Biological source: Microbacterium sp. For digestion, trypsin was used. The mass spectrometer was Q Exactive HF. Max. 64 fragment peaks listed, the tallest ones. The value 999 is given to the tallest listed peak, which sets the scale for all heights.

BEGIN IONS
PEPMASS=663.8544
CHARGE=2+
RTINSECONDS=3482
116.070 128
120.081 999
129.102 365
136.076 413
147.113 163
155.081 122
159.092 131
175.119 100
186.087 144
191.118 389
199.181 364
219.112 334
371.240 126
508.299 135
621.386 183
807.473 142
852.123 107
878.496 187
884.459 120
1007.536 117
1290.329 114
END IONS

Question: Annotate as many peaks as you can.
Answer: 116.07 is y_1 +P, 371.24 is y_3 +RV, 508.30 is y_4 +H, 621.39 is y_5 +L, 878.50 is y_7 +AW, 1007.54 is y_8 +E, 219.11 is b_2 +FA, 191.12 is a_2, 120.08 is immonium F, 159.09 is immonium W

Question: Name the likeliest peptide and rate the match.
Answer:
1) FATEAWLHRVP (prob. 99%)

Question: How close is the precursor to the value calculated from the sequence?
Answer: Computed m/z 663.8513, giving +4.7 ppm error.